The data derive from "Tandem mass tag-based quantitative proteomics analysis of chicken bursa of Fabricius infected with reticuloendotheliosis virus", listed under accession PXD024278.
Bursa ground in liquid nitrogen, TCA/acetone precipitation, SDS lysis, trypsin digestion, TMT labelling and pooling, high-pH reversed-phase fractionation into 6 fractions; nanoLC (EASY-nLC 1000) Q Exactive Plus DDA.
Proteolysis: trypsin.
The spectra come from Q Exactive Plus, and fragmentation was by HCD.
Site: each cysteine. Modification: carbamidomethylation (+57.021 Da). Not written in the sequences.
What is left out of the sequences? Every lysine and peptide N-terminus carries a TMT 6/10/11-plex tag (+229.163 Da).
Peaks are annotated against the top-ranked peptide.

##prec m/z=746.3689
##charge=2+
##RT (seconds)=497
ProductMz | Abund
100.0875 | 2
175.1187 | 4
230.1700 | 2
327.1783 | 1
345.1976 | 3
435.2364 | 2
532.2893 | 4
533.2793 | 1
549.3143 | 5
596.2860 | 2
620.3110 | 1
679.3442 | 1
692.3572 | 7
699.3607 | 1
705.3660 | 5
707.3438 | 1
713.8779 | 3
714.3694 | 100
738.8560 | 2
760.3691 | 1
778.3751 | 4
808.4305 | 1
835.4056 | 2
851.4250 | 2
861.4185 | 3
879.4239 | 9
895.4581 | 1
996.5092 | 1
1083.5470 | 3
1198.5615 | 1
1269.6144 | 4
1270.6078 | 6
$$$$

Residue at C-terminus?
Arginine (R)

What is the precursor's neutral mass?
Result 1490.723 Da; calc: (m/z − 1.00728) × 2.

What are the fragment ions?
* 175.1187 = y1 +R
* 714.3694 = y6
* 345.1976 = b1 +D
* 533.2793 = b3 +ST
* 620.3110 = b4 +S
* 707.3438 = b5 +S
* 778.3751 = b6 +A
* 879.4239 = b7 +T
* 549.3143 = y5-CH4SO
* 596.2860 = y5-NH3
* 808.4305 = y8-CH4SO
* 996.5092 = y10-CH4SO
* 1083.5470 = y11-CH4SO
* 760.3691 = b6-H2O
* 861.4185 = b7-H2O
* 679.3442 = a5
* 230.1700 = intact tag

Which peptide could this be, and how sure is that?
DSTSSATPPPM[Oxidation]R (confidence 0.99)

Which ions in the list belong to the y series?
y1 and y6.

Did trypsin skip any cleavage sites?
Zero missed sites.

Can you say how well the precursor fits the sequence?
The theoretical value, m/z 746.3692, yields a relative error of -0.4 ppm.

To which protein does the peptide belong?
Rho GTPase-activating protein 17 (ARHGAP17, A0A8V0Z535), residues 585 to 596.